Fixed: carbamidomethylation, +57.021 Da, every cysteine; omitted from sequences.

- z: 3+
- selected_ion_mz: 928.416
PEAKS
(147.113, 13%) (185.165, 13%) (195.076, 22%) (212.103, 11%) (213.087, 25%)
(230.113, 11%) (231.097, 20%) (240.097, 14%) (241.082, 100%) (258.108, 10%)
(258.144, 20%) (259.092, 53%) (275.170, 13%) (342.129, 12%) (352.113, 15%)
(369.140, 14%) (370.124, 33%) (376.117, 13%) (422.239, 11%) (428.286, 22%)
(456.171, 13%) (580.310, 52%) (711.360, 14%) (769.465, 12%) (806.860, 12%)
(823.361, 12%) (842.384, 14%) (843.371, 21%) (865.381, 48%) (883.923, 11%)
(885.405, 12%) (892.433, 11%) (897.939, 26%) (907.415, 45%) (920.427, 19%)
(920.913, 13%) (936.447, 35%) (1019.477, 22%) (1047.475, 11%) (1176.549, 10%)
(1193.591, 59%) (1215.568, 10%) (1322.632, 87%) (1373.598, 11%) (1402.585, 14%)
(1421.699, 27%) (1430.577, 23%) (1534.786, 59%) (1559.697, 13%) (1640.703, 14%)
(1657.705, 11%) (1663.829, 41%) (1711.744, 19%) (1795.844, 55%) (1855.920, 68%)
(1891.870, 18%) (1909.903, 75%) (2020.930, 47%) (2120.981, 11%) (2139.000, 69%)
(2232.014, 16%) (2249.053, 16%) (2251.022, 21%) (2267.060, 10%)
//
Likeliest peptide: EEEEQTQDMELVETRPSGDGTFQK
Match confidence: confident, 99%
Mods: none | Calculated monoisotopic mass: 2782.2239 Da | Intensity explained: 62% | Bond coverage: 17 of 23 | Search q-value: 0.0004
Marked peaks: {"147.113": "y1", "275.170": "y2", "422.239": "y3", "580.310": "y5", "936.447": "y9", "1193.591": "y11", "1322.632": "y12", "1421.699": "y13", "711.360": "y13++", "1534.786": "y14", "1663.829": "y15", "897.939": "y16++", "1909.903": "y17", "1019.477": "y18++", "2139.000": "y19", "2267.060": "y20", "842.384": "y22+++", "885.405": "y23+++", "259.092": "b2", "258.144": "y2-NH3", "1891.870": "y17-H2O", "2020.930": "y18-NH3", "2120.981": "y19-H2O", "2249.053": "y20-H2O", "241.082": "b2-H2O", "370.124": "b3-H2O", "231.097": "a2", "212.103": "int(QT-H2O)", "230.113": "int(QT)", "240.097": "int(EQ-H2O)", "258.108": "int(EQ)", "376.117": "int(DME)"}

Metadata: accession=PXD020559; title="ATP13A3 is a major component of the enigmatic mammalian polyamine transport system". Species: Cricetulus griseus. Sample details: strain: CHO cells; material: cells; extract: membrane fraction. The digest was prepared with trypsin. Tandem mass spectra were obtained on Q Exactive HF. Peaks come from MaxQuant's processed lists, in which most multiply charged fragments are given as 1+.